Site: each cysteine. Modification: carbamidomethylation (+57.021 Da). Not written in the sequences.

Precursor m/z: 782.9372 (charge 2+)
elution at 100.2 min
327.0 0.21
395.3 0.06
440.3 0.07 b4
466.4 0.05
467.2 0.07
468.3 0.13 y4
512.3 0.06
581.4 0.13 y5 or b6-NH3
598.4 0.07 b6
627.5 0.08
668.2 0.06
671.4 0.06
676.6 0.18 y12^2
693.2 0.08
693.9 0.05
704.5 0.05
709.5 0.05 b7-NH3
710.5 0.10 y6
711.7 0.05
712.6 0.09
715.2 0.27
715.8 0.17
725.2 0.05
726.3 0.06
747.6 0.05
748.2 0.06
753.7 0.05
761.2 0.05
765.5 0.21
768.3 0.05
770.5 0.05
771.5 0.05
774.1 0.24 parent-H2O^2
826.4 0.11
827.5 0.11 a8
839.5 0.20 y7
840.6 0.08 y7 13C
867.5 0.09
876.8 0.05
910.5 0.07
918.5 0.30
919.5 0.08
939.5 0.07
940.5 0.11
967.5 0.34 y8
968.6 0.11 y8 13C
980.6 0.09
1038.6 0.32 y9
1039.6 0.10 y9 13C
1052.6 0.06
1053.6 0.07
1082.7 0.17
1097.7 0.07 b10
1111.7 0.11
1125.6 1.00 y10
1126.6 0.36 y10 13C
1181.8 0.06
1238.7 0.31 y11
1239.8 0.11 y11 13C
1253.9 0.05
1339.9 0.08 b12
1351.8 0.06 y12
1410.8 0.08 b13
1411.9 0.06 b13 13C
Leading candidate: VNLLSAQEEIELAK(+8)
Reliability: confident
PTMs: a heavy SILAC label on K14; Calculated mass: 1563.8599 Da; Bonds covered: 10 of 13; Protein: RNA polymerase sigma factor SigA (sigA, P0A0I8); Residues: 109-122; Neutral mass: 1563.860 Da; Order not shown by the fragments: V1-N2, E9-I10, E11-L12

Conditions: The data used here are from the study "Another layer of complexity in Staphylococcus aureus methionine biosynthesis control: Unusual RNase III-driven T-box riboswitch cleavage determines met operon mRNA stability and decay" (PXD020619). Organism: Staphylococcus aureus subsp. aureus str. Newman. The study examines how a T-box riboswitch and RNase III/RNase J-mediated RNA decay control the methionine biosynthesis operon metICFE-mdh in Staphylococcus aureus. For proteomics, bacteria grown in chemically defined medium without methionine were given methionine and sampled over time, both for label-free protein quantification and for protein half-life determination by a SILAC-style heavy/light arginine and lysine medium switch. The digesting enzyme was trypsin. Fragment ions were generated by CID. Fragment tolerance: 0.5 m/z.